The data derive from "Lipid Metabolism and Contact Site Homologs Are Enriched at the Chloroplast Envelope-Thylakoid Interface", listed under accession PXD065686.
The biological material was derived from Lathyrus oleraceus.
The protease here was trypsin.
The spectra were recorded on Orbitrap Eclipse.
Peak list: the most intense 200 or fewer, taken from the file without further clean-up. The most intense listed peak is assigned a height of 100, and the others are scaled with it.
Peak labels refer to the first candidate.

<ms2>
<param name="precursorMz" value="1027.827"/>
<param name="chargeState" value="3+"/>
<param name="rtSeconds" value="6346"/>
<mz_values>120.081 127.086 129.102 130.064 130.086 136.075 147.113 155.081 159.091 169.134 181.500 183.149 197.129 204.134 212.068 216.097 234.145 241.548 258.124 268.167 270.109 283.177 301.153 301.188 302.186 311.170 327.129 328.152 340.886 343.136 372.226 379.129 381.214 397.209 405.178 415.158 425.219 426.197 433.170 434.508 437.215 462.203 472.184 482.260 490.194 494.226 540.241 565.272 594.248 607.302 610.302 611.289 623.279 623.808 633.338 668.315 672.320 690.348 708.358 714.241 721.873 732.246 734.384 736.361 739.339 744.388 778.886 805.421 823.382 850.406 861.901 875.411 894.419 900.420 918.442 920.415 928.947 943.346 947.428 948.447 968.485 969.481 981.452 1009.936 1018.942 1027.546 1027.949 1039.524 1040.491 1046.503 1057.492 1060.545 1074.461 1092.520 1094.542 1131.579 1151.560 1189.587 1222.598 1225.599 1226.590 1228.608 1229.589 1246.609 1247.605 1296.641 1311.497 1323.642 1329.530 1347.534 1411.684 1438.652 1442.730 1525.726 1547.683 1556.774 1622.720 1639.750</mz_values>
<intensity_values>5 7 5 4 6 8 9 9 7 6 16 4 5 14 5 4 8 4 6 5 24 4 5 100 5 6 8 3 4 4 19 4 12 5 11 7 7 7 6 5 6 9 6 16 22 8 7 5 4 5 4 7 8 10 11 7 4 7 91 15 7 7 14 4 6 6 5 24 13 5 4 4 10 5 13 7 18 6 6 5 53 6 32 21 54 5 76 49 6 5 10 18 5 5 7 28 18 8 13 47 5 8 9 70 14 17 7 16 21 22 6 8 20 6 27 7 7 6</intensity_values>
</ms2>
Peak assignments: 147.113 [y1+], 204.134 [y2+], 301.188 [y3+], 372.226 [y4+], 633.338 [y6+], 734.384 [y7+], 805.421 [y8+], 968.485 [y9+], 1039.524 [y10+], 1225.599 [y11+], 1296.641 [y12+], 1411.684 [y13+], 1525.726 [y14+], 1639.750 [y15+], 918.442 [y17++], 1229.589 [y23++], 155.081 [b2+], 268.167 [b3+], 397.209 [b4+], 1060.545 [b10+], 1131.579 [b11+], 1246.609 [b12+], 623.808 [b12++], 1442.730 [b14+], 721.873 [b14++], 1556.774 [b15+], 778.886 [b15++], 928.947 [b18++], 1057.492 [b20++], 129.102 [y1-H2O+], 130.086 [y1-NH3+], 283.177 [y3-H2O+], 1622.720 [y15-NH3+], 494.226 [b5-NH3+], 607.302 [b6-NH3+], 1228.608 [b12-H2O+], 127.086 [a2+], 169.134 [int(PV-CO)], 197.129 [int(PV)], 216.097 [int(TN)], 258.124 [int(AW)], 311.170 [int(PVN)], 415.158 [int(NNN[+0.9840]A)], 426.197 [int(DPVN)], 437.215 [int(LADH)], 540.241 [int(PVNNN[+0.9840])], 120.081 [immonium F], 136.075 [immonium Y], 159.091 [immonium W], 969.481 [y9+ isotope], 1247.605 [b12+ isotope]
Peptide call: GPIENLADHLADPVNNN[+0.9840]AWAYATNFAPGK
How sure: favoured
Competing matches: GPIENLADHLADPVNN[+0.9840]NAWAYATNFAPGK, outside chance
The peaks do not settle the modification site.